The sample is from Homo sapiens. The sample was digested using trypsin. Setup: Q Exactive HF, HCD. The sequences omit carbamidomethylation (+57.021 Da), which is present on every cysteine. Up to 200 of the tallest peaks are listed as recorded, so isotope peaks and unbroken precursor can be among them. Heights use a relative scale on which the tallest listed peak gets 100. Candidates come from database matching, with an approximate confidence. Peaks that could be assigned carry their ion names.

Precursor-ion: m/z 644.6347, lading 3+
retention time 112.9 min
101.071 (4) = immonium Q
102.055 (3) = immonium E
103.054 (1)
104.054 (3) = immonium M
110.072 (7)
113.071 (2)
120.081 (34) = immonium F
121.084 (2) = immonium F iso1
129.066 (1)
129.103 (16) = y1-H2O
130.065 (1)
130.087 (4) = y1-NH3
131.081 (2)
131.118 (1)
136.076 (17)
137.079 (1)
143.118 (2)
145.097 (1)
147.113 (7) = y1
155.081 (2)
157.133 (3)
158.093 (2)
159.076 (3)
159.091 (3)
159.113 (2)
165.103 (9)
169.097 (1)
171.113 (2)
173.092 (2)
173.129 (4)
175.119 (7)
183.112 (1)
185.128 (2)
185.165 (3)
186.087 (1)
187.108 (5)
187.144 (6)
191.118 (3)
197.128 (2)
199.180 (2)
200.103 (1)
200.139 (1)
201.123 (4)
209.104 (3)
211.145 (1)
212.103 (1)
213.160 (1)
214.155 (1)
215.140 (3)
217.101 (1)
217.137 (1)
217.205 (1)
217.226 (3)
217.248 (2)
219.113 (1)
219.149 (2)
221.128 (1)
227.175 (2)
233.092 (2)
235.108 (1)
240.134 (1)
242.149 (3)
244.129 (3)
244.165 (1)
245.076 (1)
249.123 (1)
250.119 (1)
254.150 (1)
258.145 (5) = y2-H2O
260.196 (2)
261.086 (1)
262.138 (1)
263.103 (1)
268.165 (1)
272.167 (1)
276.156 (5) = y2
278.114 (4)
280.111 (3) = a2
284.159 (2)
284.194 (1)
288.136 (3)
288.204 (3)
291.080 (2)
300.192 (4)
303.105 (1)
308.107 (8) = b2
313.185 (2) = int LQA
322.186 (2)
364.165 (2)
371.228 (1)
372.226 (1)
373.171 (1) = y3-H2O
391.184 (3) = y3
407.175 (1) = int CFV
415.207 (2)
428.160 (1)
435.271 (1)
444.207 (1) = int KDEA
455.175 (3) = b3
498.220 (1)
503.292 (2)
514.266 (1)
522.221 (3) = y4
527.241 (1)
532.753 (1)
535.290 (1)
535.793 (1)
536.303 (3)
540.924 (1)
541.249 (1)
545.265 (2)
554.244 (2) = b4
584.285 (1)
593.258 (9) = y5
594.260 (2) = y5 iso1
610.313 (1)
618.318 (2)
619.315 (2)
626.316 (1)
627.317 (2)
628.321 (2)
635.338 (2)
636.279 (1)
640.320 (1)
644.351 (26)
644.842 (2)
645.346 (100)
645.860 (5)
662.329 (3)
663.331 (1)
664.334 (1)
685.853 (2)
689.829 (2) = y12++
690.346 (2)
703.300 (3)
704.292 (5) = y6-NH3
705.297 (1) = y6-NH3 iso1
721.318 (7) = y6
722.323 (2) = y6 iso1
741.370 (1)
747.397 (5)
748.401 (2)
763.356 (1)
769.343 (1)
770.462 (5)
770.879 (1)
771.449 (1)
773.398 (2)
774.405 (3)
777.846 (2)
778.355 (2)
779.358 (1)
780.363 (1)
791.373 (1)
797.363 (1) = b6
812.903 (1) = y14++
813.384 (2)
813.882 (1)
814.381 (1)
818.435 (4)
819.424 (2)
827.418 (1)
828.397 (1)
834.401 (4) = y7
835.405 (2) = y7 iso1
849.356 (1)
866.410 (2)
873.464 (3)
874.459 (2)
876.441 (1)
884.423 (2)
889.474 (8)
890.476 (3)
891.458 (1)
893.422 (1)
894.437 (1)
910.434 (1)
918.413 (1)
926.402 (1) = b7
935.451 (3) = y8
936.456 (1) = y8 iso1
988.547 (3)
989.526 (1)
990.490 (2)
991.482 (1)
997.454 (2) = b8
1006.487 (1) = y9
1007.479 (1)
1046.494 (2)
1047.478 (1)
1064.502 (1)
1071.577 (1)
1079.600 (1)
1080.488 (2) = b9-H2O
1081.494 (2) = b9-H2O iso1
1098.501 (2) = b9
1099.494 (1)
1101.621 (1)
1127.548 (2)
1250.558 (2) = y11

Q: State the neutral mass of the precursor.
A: 1930.882 Da, i.e. (m/z − 1.00728) × 3.

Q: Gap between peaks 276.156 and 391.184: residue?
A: The gap comes to 115.028. The residue that fits is aspartate (D), residue mass 115.027.

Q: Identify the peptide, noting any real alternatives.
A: FCFVKDEATLQAMDEK
Match confidence: high

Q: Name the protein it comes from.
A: Kynurenine--oxoglutarate transaminase 1 (KYAT1, Q16773), residues 399 to 414.